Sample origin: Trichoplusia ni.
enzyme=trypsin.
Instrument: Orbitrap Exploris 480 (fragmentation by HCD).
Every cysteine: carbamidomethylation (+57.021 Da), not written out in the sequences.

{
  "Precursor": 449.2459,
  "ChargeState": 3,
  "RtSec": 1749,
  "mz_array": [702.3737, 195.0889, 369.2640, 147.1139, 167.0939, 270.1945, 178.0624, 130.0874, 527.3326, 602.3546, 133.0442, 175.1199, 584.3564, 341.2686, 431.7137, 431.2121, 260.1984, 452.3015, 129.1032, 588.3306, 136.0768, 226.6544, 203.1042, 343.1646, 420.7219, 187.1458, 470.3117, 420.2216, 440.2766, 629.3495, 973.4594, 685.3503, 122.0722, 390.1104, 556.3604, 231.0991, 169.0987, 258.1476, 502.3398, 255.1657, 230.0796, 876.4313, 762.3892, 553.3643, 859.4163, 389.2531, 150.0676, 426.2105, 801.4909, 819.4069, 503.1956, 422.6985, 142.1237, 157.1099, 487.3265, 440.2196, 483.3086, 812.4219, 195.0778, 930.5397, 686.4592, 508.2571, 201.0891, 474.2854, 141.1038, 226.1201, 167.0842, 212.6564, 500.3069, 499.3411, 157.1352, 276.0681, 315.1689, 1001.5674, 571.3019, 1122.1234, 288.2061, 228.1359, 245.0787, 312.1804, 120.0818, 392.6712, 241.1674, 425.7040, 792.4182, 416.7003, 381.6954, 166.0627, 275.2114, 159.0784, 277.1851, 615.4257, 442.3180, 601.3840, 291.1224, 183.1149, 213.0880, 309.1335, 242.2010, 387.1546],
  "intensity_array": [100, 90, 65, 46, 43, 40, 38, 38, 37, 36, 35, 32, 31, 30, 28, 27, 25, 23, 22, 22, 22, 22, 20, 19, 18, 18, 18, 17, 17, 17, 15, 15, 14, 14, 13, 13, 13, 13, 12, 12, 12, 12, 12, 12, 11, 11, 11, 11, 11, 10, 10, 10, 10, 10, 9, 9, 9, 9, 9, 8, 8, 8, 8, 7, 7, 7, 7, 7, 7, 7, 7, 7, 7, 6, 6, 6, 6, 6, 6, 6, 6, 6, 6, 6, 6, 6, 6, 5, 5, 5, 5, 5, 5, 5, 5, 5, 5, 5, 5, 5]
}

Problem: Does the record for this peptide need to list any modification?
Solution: No, none.

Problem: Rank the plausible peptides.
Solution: RIVTGGCDNLIK [firm]

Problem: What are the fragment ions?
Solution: 129.1032 y1-H2O; 130.0874 y1-NH3; 133.0442 imm(C(cam)); 147.1139 y1; 187.1458 y3^2+; 226.6544 b4-H2O^2+; 242.2010 a2; 255.1657 b5-H2O^2+; 258.1476 internal VTG; 260.1984 y2; 270.1945 b2; 315.1689 internal VTGG; 341.2686 a3; 343.1646 internal DNL; 369.2640 b3; 381.6954 y6^2+; 390.1104 internal CDN; 442.3180 a4; 452.3015 b4-H2O; 470.3117 b4; 487.3265 y4; 499.3411 a5; 503.1956 internal CDNL; 527.3326 b5; 556.3604 a6; 584.3564 b6; 602.3546 y5; 762.3892 y6; 819.4069 y7; 859.4163 b8; 876.4313 y8; 973.4594 b9